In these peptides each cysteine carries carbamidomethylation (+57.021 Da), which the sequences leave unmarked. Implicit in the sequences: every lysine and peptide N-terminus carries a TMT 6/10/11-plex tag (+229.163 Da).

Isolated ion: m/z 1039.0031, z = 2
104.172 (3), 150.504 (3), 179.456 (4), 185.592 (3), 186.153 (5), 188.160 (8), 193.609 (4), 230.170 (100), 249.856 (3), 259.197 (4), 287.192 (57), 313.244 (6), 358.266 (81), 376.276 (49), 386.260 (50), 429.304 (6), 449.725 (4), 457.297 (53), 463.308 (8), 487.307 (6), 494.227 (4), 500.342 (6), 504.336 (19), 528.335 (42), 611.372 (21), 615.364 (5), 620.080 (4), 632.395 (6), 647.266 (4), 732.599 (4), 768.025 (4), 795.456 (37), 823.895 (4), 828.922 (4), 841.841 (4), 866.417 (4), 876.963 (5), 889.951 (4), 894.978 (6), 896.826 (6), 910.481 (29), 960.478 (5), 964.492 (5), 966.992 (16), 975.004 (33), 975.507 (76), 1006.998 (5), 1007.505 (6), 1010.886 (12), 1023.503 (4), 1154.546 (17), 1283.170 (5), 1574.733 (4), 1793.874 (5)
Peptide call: GVAAM(ox)TM(ox)DEDYQQK (99%)
Elemental formula: C81[13C]8H143N19[15N]2O31S2
Calculated mass: 2075.9909 Da
Intensity explained: 69%
Bond coverage: 10 of 13
Taxon: Mus musculus
Neutral mass: 2075.992 Da
Labelled peaks: 230.170: cleaved tag, 259.197: a1, 287.192: b1, 358.266: a2, 376.276: y1, 386.260: b2, 429.304: a3, 457.297: b3, 487.307: y2-NH3, 500.342: a4, 504.336: y2, 528.335: b4, 611.372: b5-CH4SO, 615.364: y3-NH3, 632.395: y3, 795.456: y4, 910.481: y5, 1006.998: prec-CH4SO(2+), 1007.505: prec-CH4SO(2+) iso1, 1154.546: y7

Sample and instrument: The sample was obtained from Mus musculus. Sample details: strain: C57BL/6 background; material: tibialis anterior muscle; health: mixed: healthy and Duchenne muscular dystrophy models; multiplexed genotypes: wild type, mdx, mdx52 (3 mice each); fraction: IEF fraction 23. Enzymatic digestion was performed using trypsin. The measurements used Q Exactive as the mass spectrometer and HCD for fragmentation.